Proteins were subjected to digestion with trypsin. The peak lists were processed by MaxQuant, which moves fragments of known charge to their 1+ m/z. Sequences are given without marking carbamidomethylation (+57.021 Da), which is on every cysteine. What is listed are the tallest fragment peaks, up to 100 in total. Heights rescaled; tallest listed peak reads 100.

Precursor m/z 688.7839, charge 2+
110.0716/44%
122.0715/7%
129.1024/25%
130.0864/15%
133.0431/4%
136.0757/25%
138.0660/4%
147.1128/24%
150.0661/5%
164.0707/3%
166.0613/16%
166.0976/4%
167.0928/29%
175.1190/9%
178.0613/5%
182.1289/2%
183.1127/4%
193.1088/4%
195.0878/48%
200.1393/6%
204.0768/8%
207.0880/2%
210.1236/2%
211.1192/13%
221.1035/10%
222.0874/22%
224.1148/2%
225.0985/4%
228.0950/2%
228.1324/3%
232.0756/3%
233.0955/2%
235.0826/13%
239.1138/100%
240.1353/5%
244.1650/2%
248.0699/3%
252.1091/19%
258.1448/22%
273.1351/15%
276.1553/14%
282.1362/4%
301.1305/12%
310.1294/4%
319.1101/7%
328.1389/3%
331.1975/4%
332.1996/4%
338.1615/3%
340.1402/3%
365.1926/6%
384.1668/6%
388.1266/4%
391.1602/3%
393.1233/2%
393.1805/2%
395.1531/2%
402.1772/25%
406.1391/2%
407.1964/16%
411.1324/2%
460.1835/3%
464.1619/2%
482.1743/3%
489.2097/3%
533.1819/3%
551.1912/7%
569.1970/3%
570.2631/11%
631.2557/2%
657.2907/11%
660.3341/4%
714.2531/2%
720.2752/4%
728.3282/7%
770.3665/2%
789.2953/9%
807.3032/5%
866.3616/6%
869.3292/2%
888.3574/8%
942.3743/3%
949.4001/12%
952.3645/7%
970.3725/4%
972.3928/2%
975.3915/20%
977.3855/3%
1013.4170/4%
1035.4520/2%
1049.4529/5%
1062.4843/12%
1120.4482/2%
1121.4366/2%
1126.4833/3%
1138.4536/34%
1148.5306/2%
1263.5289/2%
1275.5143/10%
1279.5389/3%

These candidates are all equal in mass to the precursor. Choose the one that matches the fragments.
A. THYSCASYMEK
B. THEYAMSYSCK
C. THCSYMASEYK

A, which is THYSCASYMEK. The matched b and y ions number 16 for A, 4 for B and 5 for C.

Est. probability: 0.99
Peak identities: [(110.07, "Imm-H"), (129.10, "y1-H2O"), (130.09, "y1-NH3"), (133.04, "Imm-C(cam)"), (136.08, "Imm-Y"), (147.11, "y1"), (211.12, "a2"), (221.10, "b2-H2O"), (232.08, "internal CA"), (239.11, "b2"), (248.07, "internal SC"), (258.14, "y2-H2O"), (273.14, "internal HY-CO"), (276.16, "y2"), (301.13, "internal HY"), (384.17, "b3-H2O"), (393.12, "internal YSC-H2O"), (395.15, "b7-H2O²⁺"), (402.18, "b3"), (406.14, "internal SCAS"), (407.20, "y3"), (411.13, "internal YSC"), (489.21, "b4"), (570.26, "y4"), (657.29, "y5"), (720.28, "b6"), (728.33, "y6"), (789.30, "b7-H2O"), (807.30, "b7"), (888.36, "y7"), (942.37, "a8"), (952.36, "b8-H2O"), (970.37, "b8"), (975.39, "y8"), (1120.45, "y9-H2O"), (1121.44, "y9-NH3"), (1138.45, "y9"), (1275.51, "y10")]